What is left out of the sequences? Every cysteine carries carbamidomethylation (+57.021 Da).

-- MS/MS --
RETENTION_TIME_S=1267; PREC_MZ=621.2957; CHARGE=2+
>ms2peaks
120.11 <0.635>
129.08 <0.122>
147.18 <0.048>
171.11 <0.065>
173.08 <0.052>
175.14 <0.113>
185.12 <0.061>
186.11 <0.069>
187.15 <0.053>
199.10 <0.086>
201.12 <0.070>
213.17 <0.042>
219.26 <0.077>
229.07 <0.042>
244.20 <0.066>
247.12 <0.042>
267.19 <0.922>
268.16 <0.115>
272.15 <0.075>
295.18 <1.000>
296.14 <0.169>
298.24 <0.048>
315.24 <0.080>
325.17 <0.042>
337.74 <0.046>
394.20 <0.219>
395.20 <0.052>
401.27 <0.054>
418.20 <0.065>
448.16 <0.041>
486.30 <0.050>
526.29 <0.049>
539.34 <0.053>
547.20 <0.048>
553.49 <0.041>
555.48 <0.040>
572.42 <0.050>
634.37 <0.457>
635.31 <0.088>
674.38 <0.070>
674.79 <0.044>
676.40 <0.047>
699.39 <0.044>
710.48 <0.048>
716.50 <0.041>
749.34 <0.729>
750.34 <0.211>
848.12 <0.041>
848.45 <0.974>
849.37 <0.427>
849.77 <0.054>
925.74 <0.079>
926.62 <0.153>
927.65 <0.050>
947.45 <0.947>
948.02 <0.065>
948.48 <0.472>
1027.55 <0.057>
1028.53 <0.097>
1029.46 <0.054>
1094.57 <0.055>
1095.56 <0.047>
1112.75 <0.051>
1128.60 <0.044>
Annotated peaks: 175.14 y1, 267.19 a2, 295.18 b2, 394.20 b3, 395.20 b3 iso1, 401.27 y3-NH3, 418.20 y3, 547.20 y4, 634.37 y5, 635.31 y5 iso1, 749.34 y6, 750.34 y6 iso1, 848.45 y7, 849.37 y7 iso1, 947.45 y8, 1094.57 y9, 1095.56 y9 iso1
Possible identities:
#1 FFVVDSENER (high)
Formula: C55H80N14O19
Monoisotopic mass: 1240.5724 Da
Share of listed intensity explained: 62%
Bond coverage: 8 of 9
Neutral mass: 1240.577 Da

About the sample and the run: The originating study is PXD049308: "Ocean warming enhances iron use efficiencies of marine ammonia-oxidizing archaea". The sample was obtained from Nitrosopumilus maritimus SCM1. Recorded for this sample: strain: SCM1; material: whole cells; medium: trace metal clean medium with 1 mM ammonia. Protease for the digest: trypsin. Data acquired on Orbitrap Fusion. Expect fragment mass errors of up to 0.5 m/z.